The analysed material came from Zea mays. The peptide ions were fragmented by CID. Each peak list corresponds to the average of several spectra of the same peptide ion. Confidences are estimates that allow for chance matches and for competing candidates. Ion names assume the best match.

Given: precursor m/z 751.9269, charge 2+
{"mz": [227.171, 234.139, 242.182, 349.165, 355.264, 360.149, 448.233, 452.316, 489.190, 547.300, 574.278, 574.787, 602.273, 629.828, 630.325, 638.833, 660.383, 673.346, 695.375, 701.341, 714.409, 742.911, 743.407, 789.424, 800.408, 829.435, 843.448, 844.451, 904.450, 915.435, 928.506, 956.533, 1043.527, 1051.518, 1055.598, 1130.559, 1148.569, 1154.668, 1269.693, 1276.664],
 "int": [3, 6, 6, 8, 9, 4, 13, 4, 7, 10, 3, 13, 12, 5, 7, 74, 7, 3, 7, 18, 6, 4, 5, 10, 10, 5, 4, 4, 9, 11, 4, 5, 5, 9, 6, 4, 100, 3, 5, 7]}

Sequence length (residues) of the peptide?
Its length is 13 residues.

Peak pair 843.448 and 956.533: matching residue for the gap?
The gap equals 113.085 and corresponds to leucine or isoleucine (L/I), which has a residue mass of 113.084.

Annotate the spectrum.
227.171 is b2+; 234.139 is y2+; 242.182 is internal LK; 349.165 is y3+; 355.264 is b3+; 360.149 is internal PFD; 448.233 is y4+; 452.316 is b4+; 489.190 is internal PFDE; 547.300 is y5+; 574.787 is y10++; 602.273 is internal PFDEL; 629.828 is y11-H2O++; 630.325 is y11-NH3++; 638.833 is y11++; 660.383 is y6+; 695.375 is y12++; 701.341 is internal PFDELV; 714.409 is b6+; 742.911 is prec-H2O++; 743.407 is prec-NH3++; 789.424 is y7+; 843.448 is b7+; 844.451 is b7+ isotope; 904.450 is y8+; 956.533 is b8+; 1051.518 is y9+; 1055.598 is b9+; 1130.559 is y10-H2O+; 1148.569 is y10+; 1154.668 is b10+; 1269.693 is b11+; 1276.664 is y11+

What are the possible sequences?
* LLKPFDELVVDSK, almost certain, 99%

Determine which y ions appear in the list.
y2, y3, y4, y5, y6, y7, y8, y9, y10, y11 and y12.

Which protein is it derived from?
Protein disulfide-isomerase (PDI, P52588), residues 219 to 231.

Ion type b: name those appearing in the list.
b2, b3, b4, b6, b7, b8, b9, b10 and b11.